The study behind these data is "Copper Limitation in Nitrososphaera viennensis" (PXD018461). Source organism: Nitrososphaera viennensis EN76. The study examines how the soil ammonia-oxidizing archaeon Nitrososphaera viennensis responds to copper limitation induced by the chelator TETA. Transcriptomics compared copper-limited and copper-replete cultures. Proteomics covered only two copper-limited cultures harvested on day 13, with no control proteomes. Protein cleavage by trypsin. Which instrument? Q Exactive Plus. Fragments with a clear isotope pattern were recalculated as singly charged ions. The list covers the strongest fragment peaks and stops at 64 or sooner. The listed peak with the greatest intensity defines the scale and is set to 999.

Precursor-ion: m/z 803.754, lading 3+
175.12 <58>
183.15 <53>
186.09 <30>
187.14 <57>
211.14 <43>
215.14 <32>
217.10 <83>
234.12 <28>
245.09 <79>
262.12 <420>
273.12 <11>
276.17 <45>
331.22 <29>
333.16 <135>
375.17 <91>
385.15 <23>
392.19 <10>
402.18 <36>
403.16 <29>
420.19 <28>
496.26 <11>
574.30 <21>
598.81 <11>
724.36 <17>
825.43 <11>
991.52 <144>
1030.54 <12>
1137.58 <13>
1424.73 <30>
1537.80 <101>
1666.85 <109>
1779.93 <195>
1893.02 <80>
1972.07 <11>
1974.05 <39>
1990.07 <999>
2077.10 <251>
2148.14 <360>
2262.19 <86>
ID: FNASPIIELVESGVHLENERR (prob. 99%)
Bonds covered: 13 of 20 | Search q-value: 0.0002 | Order not fixed by the main ion series: V10-E11, S12-E17, N18-E19
Ion assignments:
175.12 <58> y1+
183.15 <53> int PI-CO
186.09 <30> int NA
187.14 <57> unknown
211.14 <43> int PI
215.14 <32> unknown
217.10 <83> unknown
234.12 <28> a2+
245.09 <79> b2-NH3+
262.12 <420> b2+
273.12 <11> int NAS
276.17 <45> unknown
331.22 <29> y2+
333.16 <135> b3+
375.17 <91> unknown
385.15 <23> unknown
392.19 <10> a4+
402.18 <36> b4-H2O+
403.16 <29> b4-NH3+
420.19 <28> b4+
496.26 <11> unknown
574.30 <21> y4+
598.81 <11> y10++
724.36 <17> unknown
825.43 <11> unknown
991.52 <144> unknown
1030.54 <12> y18-NH3++
1137.58 <13> unknown
1424.73 <30> y12+
1537.80 <101> y13+
1666.85 <109> y14+
1779.93 <195> y15+
1893.02 <80> y16+
1972.07 <11> y17-H2O+
1974.05 <39> unknown
1990.07 <999> y17+
2077.10 <251> y18+
2148.14 <360> y19+
2262.19 <86> y20+